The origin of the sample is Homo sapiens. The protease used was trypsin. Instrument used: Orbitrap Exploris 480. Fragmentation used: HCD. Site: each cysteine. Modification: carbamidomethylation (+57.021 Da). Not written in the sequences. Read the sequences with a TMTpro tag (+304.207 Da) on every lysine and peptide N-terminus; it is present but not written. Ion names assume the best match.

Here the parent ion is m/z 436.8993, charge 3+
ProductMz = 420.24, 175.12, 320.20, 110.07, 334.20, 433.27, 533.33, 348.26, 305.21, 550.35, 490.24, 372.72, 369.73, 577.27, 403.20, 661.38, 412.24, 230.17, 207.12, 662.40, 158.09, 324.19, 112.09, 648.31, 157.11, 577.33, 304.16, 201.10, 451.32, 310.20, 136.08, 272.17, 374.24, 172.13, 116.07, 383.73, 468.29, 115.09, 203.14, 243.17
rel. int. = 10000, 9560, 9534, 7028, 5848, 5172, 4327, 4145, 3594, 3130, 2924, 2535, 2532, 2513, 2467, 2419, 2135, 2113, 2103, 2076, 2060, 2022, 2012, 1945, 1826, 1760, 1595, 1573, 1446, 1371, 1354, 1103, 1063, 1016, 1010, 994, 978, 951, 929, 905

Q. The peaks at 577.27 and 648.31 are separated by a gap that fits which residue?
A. The separation is 71.04, consistent with alanine (A) at residue mass 71.04.

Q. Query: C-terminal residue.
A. R (arginine).

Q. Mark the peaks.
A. 112.09: imm(R-17) | 157.11: y1-18 | 158.09: y1-17 | 175.12: y1 | 305.21: intact tag | 403.20: y4 | 420.24: b1 | 490.24: y5 | 533.33: b2 | 577.27: y6 | 648.31: y7 | 661.38: b3

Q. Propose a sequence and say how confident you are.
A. DLQASSGGNR, very strong

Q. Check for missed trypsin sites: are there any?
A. No missed sites.

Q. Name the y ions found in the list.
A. y1, y4, y5, y6 and y7.